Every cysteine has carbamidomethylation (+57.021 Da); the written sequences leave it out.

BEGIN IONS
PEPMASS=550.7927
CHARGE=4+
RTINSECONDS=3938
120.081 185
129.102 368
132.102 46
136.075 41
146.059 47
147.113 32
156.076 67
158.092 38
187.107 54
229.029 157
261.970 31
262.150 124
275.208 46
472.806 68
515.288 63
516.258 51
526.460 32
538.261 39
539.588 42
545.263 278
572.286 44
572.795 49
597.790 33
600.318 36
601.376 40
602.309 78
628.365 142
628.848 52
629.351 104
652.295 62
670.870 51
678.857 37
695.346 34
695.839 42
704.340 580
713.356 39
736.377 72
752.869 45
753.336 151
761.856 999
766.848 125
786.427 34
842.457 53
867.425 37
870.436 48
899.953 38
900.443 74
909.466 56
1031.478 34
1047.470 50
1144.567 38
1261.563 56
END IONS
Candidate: KVTEGLTDVILYHQ[+0.9840]PDDKK
Match confidence: 0.75
Peak labels: 129.10 is y1-H2O, 136.08 is Y immonium, 147.11 is y1, 187.11 is y3-NH3^2, 275.21 is y2, 515.29 is b5, 572.80 is y9^2, 602.31 is y5, 628.37 is b6, 678.86 is y11^2, 713.36 is y6-H2O, 736.38 is y12^2, 1031.48 is y8, 1144.57 is y9

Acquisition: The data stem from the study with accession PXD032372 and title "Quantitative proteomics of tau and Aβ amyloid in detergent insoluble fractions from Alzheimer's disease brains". Sample species: Homo sapiens. Conditions of this sample: material: frontal cortex; clinical group: Alzheimer's disease. The protease here was Lys-N. Mass spectrometer: Orbitrap Eclipse. Fragmentation method: HCD.